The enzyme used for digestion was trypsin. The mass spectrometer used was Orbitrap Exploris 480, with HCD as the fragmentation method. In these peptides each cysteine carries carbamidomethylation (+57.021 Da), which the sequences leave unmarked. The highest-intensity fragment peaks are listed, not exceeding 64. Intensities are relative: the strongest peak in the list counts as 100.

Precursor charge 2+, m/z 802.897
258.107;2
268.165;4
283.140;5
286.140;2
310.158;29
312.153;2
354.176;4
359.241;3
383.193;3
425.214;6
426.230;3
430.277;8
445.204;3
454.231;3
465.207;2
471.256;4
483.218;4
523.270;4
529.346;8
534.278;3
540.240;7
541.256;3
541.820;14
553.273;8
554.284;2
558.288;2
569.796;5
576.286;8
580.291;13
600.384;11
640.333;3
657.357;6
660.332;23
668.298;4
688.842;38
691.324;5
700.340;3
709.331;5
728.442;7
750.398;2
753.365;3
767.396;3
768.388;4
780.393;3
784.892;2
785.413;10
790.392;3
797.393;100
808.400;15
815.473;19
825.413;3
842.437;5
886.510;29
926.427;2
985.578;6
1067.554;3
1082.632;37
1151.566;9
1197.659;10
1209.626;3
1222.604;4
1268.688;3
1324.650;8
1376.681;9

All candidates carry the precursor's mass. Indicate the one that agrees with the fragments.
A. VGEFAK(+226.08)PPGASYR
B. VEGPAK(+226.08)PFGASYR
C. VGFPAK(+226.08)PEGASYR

VEGPAK(+226.08)PFGASYR (B).

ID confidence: 90%
Peak identities:
- 286.140: b3
- 383.193: b4
- 425.214: y3
- 454.231: b5
- 523.270: int(PAK(+226.08))
- 553.273: y5
- 576.286: y8^2+
- 580.291: int(GPAK(+226.08))
- 660.332: y10^2+
- 688.842: y11^2+
- 700.340: y6
- 753.365: y12^2+
- 767.396: int(PAK(+226.08)PF)
- 790.392: b6-18
- 797.393: y7
- 808.400: b6
- 1151.566: y8
- 1222.604: y9
- 1376.681: y11